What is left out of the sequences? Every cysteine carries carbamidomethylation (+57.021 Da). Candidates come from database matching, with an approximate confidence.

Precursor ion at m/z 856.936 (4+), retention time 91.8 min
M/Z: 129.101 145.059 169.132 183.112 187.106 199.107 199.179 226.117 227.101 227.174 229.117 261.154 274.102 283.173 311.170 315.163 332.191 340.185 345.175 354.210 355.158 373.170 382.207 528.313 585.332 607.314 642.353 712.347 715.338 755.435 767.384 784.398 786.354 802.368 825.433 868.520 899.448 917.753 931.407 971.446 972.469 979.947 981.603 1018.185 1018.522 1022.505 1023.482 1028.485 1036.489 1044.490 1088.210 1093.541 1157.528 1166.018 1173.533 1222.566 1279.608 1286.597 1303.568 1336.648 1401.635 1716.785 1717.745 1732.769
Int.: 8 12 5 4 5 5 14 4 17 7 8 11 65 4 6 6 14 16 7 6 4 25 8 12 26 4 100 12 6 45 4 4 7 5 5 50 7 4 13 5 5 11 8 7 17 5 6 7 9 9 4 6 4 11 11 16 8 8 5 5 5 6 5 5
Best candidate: SGEVPEILM(ox)DSEIELDEADKNLILIGGPVANK, 50% / SGEVPEIIM(ox)DSEIELDEADKNLILIGGPVANK, 50%
Leucine and isoleucine cannot be told apart here.
Precursor neutral mass: 3423.715 Da
Identified fragments (top candidate): y2 = 261.154; y3 = 332.191; y5 = 528.313; y6 = 585.332; y7 = 642.353; y8 = 755.435; y9 = 868.520; y10 = 981.603; y28+++ = 1018.185; b2 = 145.059; b3 = 274.102; b4 = 373.170; b7 = 712.347; b8 = 825.433; b9 = 972.469; b12 = 1303.568; b21++ = 1166.018; b22++ = 1222.566; y1-H2O = 129.101; y3-NH3 = 315.163; b4-H2O = 355.158; a4 = 345.175; int. PE-CO = 199.107; int. IL-CO = 199.179; int. PE = 227.101; int. IL = 227.174; int. EV = 229.117; int. GGPV = 311.170; int. PEI = 340.185; int. PVAN = 382.207; y28+++ isotope = 1018.522

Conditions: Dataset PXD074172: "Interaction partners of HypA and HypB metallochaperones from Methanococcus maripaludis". The sample was prepared from Methanococcus maripaludis. Conditions of this sample: material: Strep-Tactin affinity-purified protein complexes. enzyme=trypsin. The mass spectrometer was Orbitrap Fusion Lumos.